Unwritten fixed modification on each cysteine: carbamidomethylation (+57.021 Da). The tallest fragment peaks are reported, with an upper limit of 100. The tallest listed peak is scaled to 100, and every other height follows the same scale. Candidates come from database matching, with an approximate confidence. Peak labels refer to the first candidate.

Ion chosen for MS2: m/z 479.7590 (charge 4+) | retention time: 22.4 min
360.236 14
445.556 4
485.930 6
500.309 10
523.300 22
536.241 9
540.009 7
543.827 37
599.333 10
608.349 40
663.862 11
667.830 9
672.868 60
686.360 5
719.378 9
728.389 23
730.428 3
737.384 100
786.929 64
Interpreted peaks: y3 360.236, y6 730.428, y8^2 500.309, y9^2 543.827, y10^2 608.349, y11^2 672.868, y12^2 737.384, y13^2 786.929, y5-H2O 599.333, y11-H2O^2 663.862, y12-H2O^2 728.389
First choice: LTEVEEESIRLQEGKR 0.99
Modifications: none; Formula: C80H138N24O30; Monoisotopic mass: 1915.0011 Da; Explained intensity: 84%; Neutral mass: 1915.007 Da

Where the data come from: Species: Arabidopsis thaliana. Sample details: material: rosette leaf, StrepTactin affinity eluate. Proteins were proteolysed with trypsin. Spectra from Q Exactive.